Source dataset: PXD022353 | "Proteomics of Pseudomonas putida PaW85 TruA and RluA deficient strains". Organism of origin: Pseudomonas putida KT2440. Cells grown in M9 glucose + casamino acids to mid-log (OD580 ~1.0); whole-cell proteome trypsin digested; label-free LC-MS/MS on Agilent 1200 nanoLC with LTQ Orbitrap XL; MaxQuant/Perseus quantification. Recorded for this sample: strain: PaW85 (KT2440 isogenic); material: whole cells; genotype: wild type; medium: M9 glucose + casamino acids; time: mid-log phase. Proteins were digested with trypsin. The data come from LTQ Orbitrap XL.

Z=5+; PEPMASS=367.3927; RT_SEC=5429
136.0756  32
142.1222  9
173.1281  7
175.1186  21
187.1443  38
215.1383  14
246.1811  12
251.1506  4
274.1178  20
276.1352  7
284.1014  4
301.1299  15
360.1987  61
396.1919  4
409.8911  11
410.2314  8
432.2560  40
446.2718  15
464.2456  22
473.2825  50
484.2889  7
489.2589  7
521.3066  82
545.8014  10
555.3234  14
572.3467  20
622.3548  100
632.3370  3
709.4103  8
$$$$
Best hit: GGQTVYHIHMHVLGQR
Estimated probability: 99%
Modifications: none | Cleavages seen: 9 of 15 | From protein: Aminoacyl-adenylate hydrolase/purine nucleoside phosphoramidase (hinT, Q88QR0) | Position in protein: 90-105 | Taxon: Pseudomonas putida | Order not shown by the fragments: G1-V5, H9-M10, G14-Q15
Peak identities:
* 175.1186 = y1
* 360.1987 = y3
* 473.2825 = y4
* 572.3467 = y5
* 709.4103 = y6
* 489.2589 = y8++
* 545.8014 = y9++
* 409.8911 = y10+++
* 464.2456 = y11+++
* 555.3234 = y5-NH3
* 136.0756 = Imm-Y